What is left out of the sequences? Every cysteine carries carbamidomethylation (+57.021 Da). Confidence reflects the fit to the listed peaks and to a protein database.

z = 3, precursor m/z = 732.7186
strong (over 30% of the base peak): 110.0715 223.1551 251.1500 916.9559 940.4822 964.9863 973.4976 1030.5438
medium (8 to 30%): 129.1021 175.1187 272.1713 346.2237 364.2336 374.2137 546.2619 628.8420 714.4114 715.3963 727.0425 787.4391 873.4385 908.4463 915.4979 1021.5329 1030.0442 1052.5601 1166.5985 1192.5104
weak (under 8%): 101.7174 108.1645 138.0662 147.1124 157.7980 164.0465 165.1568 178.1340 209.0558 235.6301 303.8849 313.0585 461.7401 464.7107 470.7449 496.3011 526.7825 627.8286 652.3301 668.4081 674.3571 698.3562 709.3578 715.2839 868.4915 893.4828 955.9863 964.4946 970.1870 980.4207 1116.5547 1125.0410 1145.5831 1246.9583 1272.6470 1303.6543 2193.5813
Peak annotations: {"y1": 175.12, "y3": 374.21, "y5": 546.26, "y6": 674.36, "y7": 787.44, "y8": 915.50, "y9": 1052.56, "y9++": 526.78, "y10": 1166.60, "y11": 1303.65, "y11++": 652.33, "y12++": 709.36, "y15++": 873.44, "y16++": 916.96, "y17++": 973.50, "y18++": 1030.04, "b2": 251.15, "b3": 364.23, "b8": 893.48, "b9": 1030.54, "y16-NH3++": 908.45, "y17-H2O++": 964.49, "y17-NH3++": 964.99, "y18-NH3++": 1021.53, "b3-H2O": 346.22, "a2": 223.16, "precursor-NH3+++": 727.04, "immonium H": 110.07}
First choice: HLISSLQNHNHQLKGDAQR [confident, 99%]
Modified residues: none
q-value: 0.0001
Source protein: E3 ubiquitin-protein ligase BRE1B (RNF40, O75150)
Location: 485-503
Residues whose order the peaks leave open: S5-Q7, G15-D16, A17-Q18

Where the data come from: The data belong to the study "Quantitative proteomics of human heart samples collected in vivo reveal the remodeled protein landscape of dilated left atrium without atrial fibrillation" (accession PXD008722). Sample: Homo sapiens. Tissue homogenized, TCA precipitated, reduced/alkylated, Lys-C/trypsin in-solution digest, C18 SepPak desalting, high-pH reversed-phase prefractionation into 12 fractions; nano-LC C18 1 h gradient, Q Exactive HF, positive ESI, data-dependent Top12 HCD. Proteolytic enzyme: trypsin. Fragmented using HCD.